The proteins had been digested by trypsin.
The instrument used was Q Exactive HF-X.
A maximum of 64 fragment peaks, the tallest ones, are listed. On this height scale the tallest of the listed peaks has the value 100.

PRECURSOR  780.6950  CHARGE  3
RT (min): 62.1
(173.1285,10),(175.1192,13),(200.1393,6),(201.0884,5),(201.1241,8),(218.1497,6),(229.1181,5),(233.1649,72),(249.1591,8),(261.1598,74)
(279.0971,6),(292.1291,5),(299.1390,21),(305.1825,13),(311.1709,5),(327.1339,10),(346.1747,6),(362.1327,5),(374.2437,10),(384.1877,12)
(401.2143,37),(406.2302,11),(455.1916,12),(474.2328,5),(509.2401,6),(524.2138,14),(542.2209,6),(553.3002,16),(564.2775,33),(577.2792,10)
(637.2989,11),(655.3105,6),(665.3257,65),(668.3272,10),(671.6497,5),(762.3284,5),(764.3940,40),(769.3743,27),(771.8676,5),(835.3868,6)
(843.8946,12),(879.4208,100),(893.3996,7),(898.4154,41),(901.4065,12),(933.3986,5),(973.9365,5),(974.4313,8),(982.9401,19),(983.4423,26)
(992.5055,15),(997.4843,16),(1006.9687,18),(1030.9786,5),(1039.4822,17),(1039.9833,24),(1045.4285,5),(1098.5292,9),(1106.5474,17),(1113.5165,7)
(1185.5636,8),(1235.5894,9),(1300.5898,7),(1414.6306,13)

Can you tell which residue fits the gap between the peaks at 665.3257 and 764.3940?
A difference of 99.0683 is observed; it matches valine (V), residue mass 99.0684.

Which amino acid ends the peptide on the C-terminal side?
The residue is arginine (R).

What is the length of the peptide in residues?
The peptide is 19 residues long.

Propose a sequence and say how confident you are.
YYQSIYDTAENIN[+0.9840]VTYPER
Chance of being right: 99%

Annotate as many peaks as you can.
| m/z | ion |
|---|---|
| 173.1285 | int. SI-CO |
| 175.1192 | y1 |
| 201.0884 | int. AE |
| 201.1241 | int. SI |
| 229.1181 | int. IN[+0.9840] |
| 279.0971 | int. YD |
| 292.1291 | int. YQ |
| 299.1390 | a2 |
| 327.1339 | b2 |
| 384.1877 | y3-NH3 |
| 401.2143 | y3 |
| 455.1916 | b3 |
| 524.2138 | b4-H2O |
| 542.2209 | b4 |
| 564.2775 | y4 |
| 637.2989 | b5-H2O |
| 655.3105 | b5 |
| 665.3257 | y5 |
| 764.3940 | y6 |
| 879.4208 | y7 |
| 933.3986 | b7 |
| 992.5055 | y8 |
| 1106.5474 | y9 |
| 1235.5894 | y10 |

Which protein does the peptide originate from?
Nicastrin (Ncstn, A0A8C2QG42), residues 452 to 470; it is shared, with other genes numbering 1.

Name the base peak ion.
The m/z 879.4208 peak is y7, meaning the last 7 residues (NVTYPER), charge 1+.

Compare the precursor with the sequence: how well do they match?
Against the calculated m/z of 780.6937, the error is +1.6 ppm.

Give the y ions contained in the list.
y1, y3, y4, y5, y6, y7, y8, y9 and y10.